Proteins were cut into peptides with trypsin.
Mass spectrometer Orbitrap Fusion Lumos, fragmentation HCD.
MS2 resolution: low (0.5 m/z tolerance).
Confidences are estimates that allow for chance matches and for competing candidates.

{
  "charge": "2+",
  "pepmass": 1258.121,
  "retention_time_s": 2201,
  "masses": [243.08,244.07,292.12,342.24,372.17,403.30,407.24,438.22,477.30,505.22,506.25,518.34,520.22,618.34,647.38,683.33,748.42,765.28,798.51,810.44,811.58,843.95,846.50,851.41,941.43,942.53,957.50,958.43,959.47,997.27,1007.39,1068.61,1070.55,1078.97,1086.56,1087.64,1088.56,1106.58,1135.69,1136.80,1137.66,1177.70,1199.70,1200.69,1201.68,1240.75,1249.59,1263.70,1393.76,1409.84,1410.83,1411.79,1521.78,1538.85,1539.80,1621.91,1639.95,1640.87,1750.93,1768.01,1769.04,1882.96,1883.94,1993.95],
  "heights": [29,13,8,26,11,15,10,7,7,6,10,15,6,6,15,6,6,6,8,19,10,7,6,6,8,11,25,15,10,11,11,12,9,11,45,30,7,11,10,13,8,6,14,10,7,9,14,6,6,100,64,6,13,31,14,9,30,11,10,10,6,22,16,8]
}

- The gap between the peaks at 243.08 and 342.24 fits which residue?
  The gap equals 99.16 and corresponds to valine (V), which has a residue mass of 99.07.

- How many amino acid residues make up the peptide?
  It has 20 residues.

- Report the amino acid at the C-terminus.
  That is lysine (K).

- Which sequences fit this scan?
  IEVYQDQTEPLIEFYEDKQK [high, 99%]

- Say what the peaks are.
  243.08 = b2, 342.24 = b3, 403.30 = y3, 477.30 = a4, 505.22 = b4, 518.34 = y4, 647.38 = y5, 748.42 = b6, 810.44 = y6, 811.58 = y6+i, 957.50 = y7, 958.43 = y7+i, 997.27 = y16-H2O²⁺, 1068.61 = y8-H2O, 1086.56 = y8, 1087.64 = y8+i, 1106.58 = b9, 1199.70 = y9, 1200.69 = y9+i, 1409.84 = y11, 1410.83 = y11+i, 1521.78 = y12-NH3, 1538.85 = y12, 1539.80 = y12+i, 1621.91 = y13-H2O, 1639.95 = y13, 1640.87 = y13+i, 1750.93 = y14-NH3, 1768.01 = y14, 1769.04 = y14+i, 1882.96 = y15, 1883.94 = y15+i, 1993.95 = y16-NH3

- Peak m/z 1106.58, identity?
  Identity of m/z 1106.58: b9 - the first 9 residues (IEVYQDQTE), charge 1+.

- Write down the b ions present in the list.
  b2, b3, b4, b6 and b9.

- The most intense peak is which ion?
  Peak m/z 1409.84 -> y11: the last 11 residues (PLIEFYEDKQK), charge 1+.

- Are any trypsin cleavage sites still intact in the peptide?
  1 (after K18).